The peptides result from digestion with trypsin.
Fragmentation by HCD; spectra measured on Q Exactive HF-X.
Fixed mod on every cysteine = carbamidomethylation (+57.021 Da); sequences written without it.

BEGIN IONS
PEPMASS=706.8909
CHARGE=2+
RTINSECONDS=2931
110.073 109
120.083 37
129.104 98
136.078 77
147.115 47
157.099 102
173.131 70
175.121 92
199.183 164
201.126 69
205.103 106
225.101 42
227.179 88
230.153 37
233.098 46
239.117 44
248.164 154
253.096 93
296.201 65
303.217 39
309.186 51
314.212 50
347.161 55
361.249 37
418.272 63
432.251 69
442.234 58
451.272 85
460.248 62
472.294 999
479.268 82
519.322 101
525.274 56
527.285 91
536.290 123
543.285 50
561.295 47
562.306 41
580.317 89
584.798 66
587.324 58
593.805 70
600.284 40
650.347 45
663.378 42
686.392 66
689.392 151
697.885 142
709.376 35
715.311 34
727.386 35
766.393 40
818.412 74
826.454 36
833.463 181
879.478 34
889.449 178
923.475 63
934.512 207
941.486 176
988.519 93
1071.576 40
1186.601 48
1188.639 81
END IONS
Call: ILDHTFVDPSLR (0.99)
Modifications: none | Molecular formula: C64H101N17O19 | Bonds covered: 9 of 11 | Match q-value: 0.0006
Labelled peaks: 175.121: y1+, 472.294: y4+, 587.324: y5+, 686.392: y6+, 833.463: y7+, 934.512: y8+, 1071.576: y9+, 536.290: y9++, 1186.601: y10+, 593.805: y10++, 650.347: y11++, 227.179: b2+, 479.268: b4+, 580.317: b5+, 727.386: b6+, 826.454: b7+, 941.486: b8+, 527.285: y9-H2O++, 584.798: y10-H2O++, 562.306: b5-H2O+, 709.376: b6-H2O+, 923.475: b8-H2O+, 199.183: a2+, 314.212: a3+, 451.272: a4+, 697.885: parent-H2O++, 173.131: internal SL-CO, 201.126: internal SL, 225.101: internal DH-CO, 239.117: internal HT, 253.096: internal DH, 110.073: Imm-H, 120.083: Imm-F